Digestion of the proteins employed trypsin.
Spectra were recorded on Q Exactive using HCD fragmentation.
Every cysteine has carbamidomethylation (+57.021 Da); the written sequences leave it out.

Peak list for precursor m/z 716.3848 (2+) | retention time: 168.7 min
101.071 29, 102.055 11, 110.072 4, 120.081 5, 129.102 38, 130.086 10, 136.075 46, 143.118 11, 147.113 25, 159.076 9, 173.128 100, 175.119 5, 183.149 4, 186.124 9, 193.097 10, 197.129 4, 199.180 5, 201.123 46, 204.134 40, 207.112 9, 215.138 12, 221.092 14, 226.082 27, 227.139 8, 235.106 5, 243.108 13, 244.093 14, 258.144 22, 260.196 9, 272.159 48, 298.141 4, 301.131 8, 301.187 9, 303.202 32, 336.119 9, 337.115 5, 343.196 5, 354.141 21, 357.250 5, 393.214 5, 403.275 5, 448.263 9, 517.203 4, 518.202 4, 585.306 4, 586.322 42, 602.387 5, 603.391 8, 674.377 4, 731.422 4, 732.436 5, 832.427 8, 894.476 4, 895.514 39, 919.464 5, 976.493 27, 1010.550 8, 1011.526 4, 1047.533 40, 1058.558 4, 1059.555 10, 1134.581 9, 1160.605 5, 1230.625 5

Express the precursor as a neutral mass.
M = (m/z − 1.00728) × 2 = 1430.755 Da.

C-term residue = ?
K (lysine).

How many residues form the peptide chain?
The peptide is 15 residues long.

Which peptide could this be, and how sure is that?
- TGLIAGSGTGEVELK (99%)

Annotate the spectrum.
272.159 b(3), 1047.533 y(11), 129.102 y(1)-H2O, 976.493 y(10), 147.113 y(1), 102.055 Imm-E, 130.086 y(1)-NH3, 159.076 b(2), 260.196 y(2), 832.427 y(8), 1160.605 y(12), 919.464 y(9), 674.377 y(6)